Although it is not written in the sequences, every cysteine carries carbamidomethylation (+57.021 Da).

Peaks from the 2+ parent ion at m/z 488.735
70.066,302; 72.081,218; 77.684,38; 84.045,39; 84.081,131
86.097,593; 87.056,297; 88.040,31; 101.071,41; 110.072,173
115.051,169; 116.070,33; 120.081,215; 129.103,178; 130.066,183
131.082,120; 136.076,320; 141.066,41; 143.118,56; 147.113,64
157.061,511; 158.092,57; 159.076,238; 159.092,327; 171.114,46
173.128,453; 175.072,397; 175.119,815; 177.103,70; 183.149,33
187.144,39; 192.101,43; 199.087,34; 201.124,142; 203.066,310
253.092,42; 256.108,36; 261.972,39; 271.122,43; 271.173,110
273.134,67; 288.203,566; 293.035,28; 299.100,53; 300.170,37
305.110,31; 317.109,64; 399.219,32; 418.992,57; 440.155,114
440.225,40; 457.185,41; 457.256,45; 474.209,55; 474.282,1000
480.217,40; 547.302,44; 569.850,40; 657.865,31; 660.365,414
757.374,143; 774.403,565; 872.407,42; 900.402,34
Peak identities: 474.282 y_3; 175.119 y_1; 86.097 immonium L/I; 288.203 y_2; 774.403 y_5; 660.365 y_4; 175.072 a_2; 159.092 immonium W; 203.066 b_2; 87.056 immonium N; 757.374 y_5-NH3; 271.173 y_2-NH3; 317.109 b_3; 158.092 y_1-NH3; 299.100 b_3-H2O; 457.256 y_3-NH3; 872.407 y_6-NH3; 480.217 prec-NH3++; 300.170 int WL; 88.040 immonium D
Rank 1: SDNWWLR
Conf.: 99%
PTMs: none
Molecular formula: C45H61N13O12
Intensity explained: 56%
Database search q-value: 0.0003
Protein match: MGS-like domain-containing protein (BJF96_g4752, A0A2J8CVR0)
Taxon: Verticillium dahliae
Measured neutral mass: 975.455 Da

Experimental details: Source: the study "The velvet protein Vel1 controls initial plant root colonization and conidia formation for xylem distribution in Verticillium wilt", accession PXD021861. Sample species: Verticillium dahliae JR2. Experimental condition: strain: JR2; material: mycelium; medium: potato dextrose medium; time: 72 h growth; extract: GFP-Trap affinity pull-down. Peptides were produced with trypsin as the protease. The instrument used was Q Exactive HF. Multiply charged fragments may be listed at their singly charged m/z, since the data were charge-deconvoluted.